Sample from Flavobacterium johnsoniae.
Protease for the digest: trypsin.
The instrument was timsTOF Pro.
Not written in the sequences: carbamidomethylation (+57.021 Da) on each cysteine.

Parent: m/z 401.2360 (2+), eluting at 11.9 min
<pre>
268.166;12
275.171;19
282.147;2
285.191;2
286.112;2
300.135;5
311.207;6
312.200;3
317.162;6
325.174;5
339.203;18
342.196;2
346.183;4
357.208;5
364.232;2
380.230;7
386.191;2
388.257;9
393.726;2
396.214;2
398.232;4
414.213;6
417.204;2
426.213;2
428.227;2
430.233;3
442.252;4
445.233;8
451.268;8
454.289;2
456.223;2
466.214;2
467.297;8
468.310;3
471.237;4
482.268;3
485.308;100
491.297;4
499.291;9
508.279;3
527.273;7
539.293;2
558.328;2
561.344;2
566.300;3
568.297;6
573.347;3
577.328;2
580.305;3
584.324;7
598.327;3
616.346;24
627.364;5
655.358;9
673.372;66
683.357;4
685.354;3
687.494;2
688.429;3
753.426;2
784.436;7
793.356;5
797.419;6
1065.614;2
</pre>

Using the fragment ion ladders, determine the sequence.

The 2+ precursor ion, m/z 401.2360, has neutral mass 800.457 Da.

y series | from C-terminus | start H2O + H+ (19.018):
y? 275.171: +256.153 = a gap that may be K + Q (this step gives no order)
y? 388.257: +113.086 = L/I
y? 485.308: +97.051 = P
y? 616.346: +131.038 = M
y? 673.372: +57.026 = G
End of the y ladder to MH+: 128.09 = K

b fragments, read from the N-terminus, starting with one proton (1.007):
b? 317.162: +316.155 = a gap that this step does not resolve
b? 414.213: +97.051 = P
b? 584.324: +170.111 = a gap that may be A + V, or G + L/I (this step gives no order)
b? 655.358: +71.034 = A
Beyond the last b ion, up to the whole peptide (MH+, less water): 128.10 = K

Between the cleavages of b 584.324 and y 275.171, by the precursor mass: 57.02 = G

Record: peptide KGMPIGAK, matched; mass 800.458 Da, calculated. These steps cannot tell L from I.

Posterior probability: 99%
Labelled peaks: 268.17 internal PIG, 275.17 y3, 300.14 b3-NH3, 317.16 b3, 339.20 internal PIGA, 388.26 y4, 396.21 b4-H2O, 414.21 b4, 485.31 y5, 584.32 b6, 616.35 y6, 627.36 a7, 655.36 b7, 673.37 y7